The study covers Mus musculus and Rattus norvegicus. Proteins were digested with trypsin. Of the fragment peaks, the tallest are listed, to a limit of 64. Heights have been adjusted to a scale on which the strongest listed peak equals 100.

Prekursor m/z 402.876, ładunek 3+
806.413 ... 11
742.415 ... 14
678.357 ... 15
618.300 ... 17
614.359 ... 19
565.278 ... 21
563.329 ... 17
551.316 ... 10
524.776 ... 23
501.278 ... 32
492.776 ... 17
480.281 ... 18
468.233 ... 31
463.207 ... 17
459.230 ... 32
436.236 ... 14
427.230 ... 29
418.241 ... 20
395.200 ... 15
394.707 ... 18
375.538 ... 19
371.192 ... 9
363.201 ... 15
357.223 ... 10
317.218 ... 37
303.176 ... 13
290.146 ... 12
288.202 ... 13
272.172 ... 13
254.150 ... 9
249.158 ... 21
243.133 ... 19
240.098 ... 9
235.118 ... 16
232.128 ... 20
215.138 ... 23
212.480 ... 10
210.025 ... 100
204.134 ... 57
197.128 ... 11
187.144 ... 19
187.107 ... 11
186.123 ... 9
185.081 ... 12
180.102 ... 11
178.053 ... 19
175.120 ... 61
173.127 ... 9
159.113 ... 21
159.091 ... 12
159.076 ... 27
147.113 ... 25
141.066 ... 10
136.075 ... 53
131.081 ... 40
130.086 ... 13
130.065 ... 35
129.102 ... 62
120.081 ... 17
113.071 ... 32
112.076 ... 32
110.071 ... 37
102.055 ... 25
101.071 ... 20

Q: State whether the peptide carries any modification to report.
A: Yes. Modification(s): oxidation on M7.

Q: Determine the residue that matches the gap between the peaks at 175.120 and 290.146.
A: A gap of 115.026 fits aspartate (D), residue mass 115.027.

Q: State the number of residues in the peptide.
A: It contains 10 residues.

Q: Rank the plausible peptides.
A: {"GTLEQIM[Oxidation]KDR": "99%"}

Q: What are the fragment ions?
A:
175.120  y1
290.146  y2
418.241  y3
565.278  y4
678.357  y5
806.413  y6
468.233  y7^2
524.776  y8^2
159.076  b2
501.278  y4-CH4SO
614.359  y5-CH4SO
742.415  y6-CH4SO
394.707  y6-H2O^2
395.200  y6-NH3^2
436.236  y7-CH4SO^2
492.776  y8-CH4SO^2
141.066  b2-H2O
254.150  b3-H2O
131.081  a2
371.192  internal LEQ
101.071  imm Q
102.055  imm E

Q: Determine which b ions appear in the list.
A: b2.

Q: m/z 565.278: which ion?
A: Identity of m/z 565.278: y4 - the last 4 residues (MKDR), charge 1+.

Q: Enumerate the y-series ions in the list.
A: y1, y2, y3, y4, y5, y6, y7 and y8.